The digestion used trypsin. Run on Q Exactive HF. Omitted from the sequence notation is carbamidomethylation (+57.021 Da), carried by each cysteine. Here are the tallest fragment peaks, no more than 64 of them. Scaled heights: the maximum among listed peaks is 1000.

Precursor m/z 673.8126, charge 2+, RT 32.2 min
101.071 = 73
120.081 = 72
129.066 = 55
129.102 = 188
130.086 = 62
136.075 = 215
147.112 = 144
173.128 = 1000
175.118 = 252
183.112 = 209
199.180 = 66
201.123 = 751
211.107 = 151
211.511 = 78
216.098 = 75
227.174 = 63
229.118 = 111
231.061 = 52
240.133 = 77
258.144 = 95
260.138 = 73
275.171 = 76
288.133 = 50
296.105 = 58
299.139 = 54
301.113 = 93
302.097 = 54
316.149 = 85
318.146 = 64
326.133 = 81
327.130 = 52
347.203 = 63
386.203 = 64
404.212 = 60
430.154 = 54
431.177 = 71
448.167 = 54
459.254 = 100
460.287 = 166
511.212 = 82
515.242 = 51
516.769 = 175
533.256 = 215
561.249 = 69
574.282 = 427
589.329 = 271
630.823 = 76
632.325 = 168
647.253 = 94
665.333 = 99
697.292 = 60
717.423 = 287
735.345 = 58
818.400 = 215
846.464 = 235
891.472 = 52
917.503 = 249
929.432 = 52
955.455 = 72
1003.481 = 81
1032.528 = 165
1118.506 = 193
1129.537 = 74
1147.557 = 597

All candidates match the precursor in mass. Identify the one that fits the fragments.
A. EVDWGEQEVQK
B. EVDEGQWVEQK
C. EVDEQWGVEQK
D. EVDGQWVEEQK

EVDGQWVEEQK, candidate D. Matched fragment ions of the b and y series: 5 for A, 6 for B, 6 for C and 9 for D.

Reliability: very high, 99%
Matched peaks: 147.112 = y1, 275.171 = y2, 404.212 = y3, 533.256 = y4, 632.325 = y5, 818.400 = y6, 1003.481 = y8, 1118.506 = y9, 229.118 = b2, 129.102 = y1-H2O, 130.086 = y1-NH3, 258.144 = y2-NH3, 386.203 = y3-H2O, 515.242 = y4-H2O, 929.432 = y7-NH3, 211.107 = b2-H2O, 326.133 = b3-H2O, 511.212 = b5-H2O, 697.292 = b6-H2O, 201.123 = a2, 316.149 = a3, 301.113 = internal-DGQ, 101.071 = imm(Q)